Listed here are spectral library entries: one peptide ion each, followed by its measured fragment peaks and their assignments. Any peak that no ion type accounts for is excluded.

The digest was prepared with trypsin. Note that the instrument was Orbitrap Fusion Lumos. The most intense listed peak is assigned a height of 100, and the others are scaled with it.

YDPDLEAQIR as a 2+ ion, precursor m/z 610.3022
136.076 42 immonium Y
158.093 2 y1-NH3
175.119 14 y1
185.093 21 internal DP-CO
201.124 5 internal DL-CO
213.088 57 internal DP
215.140 2 internal LE-CO
229.119 3 internal DL
243.135 2 internal LE
251.104 26 a2
271.178 3 y2-NH3
279.099 16 b2
288.204 6 y2
326.173 16 internal PDL
328.115 8 internal DPD
399.236 2 y3-NH3
416.264 10 y3
441.199 2 internal DPDL
455.215 8 internal PDLE
462.252 5 y8-H2O++
470.273 2 y4-NH3
471.258 65 y8++
487.301 51 y4
526.254 3 internal PDLEA
598.333 3 y5-H2O
604.267 2 b5
616.344 66 y5
654.312 3 internal PDLEAQ
712.403 2 y6-NH3
729.428 90 y6
826.443 3 y7-H2O
827.433 3 y7-NH3
844.454 100 y7
923.494 2 y8-H2O
924.476 3 y8-NH3
941.507 100 y8
1056.534 8 y9
How sure: 0.99

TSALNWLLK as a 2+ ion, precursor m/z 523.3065
129.102 50 y1-H2O
130.086 27 y1-NH3
131.082 9 internal SA-CO
147.113 47 y1
157.134 15 internal AL-CO
159.077 9 internal SA
159.092 14 immonium W
161.092 89 a2
171.077 56 b2-H2O
185.129 8 internal AL
189.087 47 b2
228.135 7 internal LN
242.114 42 b3-H2O
260.125 15 b3
260.197 30 y2
273.133 7 internal NW-CO
299.172 13 internal ALN
301.131 15 internal NW
373.282 19 y3
414.215 43 internal LNW
485.252 20 internal ALNW
527.297 13 internal LNWL
559.363 26 y4
673.405 62 y5
786.489 66 y6
857.526 100 y7
944.560 40 y8
How sure: 0.99

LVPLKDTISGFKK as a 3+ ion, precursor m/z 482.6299
129.102 100 y1-H2O
130.086 28 y1-NH3
147.113 46 y1
185.165 93 a2
213.160 29 b2
411.913 8 y11+++
479.300 7 y4
512.298 11 y9++
566.330 23 y5
568.842 9 y10++
617.360 36 y11++
780.452 13 y7
895.490 26 y8
1023.579 25 y9
1136.663 7 y10
How sure: 0.99

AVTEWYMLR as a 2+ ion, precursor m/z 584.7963
136.076 12 immonium Y
143.118 64 a2
159.092 14 immonium W
171.113 32 b2
173.129 2 internal VT-CO
175.119 20 y1
201.124 4 internal VT
203.103 17 internal TE-CO
213.088 5 internal TE-H2O
231.098 14 internal TE
254.151 8 b3-H2O
271.178 3 y2-NH3
272.162 7 b3
288.205 7 y2
322.155 2 internal WY-CO
350.151 4 internal WY
376.185 7 y5-NH3++
383.194 4 b4-H2O
402.219 5 y3-NH3
417.179 6 internal TEW
419.245 15 y3
481.192 2 internal WYM
565.283 3 y4-NH3
580.244 2 internal TEWY
582.309 42 y4
751.360 4 y5-NH3
768.389 86 y5
879.420 5 y6-H2O
897.431 36 y6
980.470 3 y7-H2O
998.478 100 y7
How sure: 0.99

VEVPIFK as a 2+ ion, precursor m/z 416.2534
102.055 20 immonium E
120.081 83 immonium F
129.102 94 y1-H2O
130.086 34 y1-NH3
147.113 72 y1
201.124 100 a2
211.109 8 b2-H2O
229.119 87 b2
276.171 14 y2-H2O
294.182 77 y2
326.172 31 internal EVP
358.214 18 internal PIF
407.265 11 y3
425.239 8 b4
457.282 7 internal VPIF
504.319 76 y4
603.386 29 y5
714.422 7 y6-H2O
732.427 11 y6
How sure: 0.99